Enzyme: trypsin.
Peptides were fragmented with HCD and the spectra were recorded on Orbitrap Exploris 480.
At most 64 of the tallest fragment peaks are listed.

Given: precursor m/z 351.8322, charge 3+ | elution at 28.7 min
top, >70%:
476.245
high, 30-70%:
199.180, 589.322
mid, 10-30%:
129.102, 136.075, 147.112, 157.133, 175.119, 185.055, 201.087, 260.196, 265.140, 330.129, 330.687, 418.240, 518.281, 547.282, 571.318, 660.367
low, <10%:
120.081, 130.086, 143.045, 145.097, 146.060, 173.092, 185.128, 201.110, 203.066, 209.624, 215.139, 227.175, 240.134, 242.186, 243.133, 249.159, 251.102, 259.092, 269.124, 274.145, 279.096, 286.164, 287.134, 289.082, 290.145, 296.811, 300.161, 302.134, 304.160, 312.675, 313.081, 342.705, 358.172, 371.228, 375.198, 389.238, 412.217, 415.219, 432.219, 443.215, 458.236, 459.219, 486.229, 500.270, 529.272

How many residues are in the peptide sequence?
8 residues.

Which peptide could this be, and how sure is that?
DDYIEKDR
Confidence: high

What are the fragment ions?
136.075: imm(Y), 175.119: y1+, 201.110: y3-NH3++, 203.066: a2+, 209.624: y3++, 265.140: y4-H2O++, 274.145: y4++, 290.145: y2+, 330.687: y5++, 371.228: int. IEK, 412.217: y6++, 418.240: y3+, 529.272: y4-H2O+, 547.282: y4+, 660.367: y5+

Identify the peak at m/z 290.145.
At m/z 290.145: y2+, corresponding to the last 2 residues (DR), charge 1+.

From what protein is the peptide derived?
Ribulose bisphosphate carboxylase large chain (rbcL, P06292), residues 351 to 358.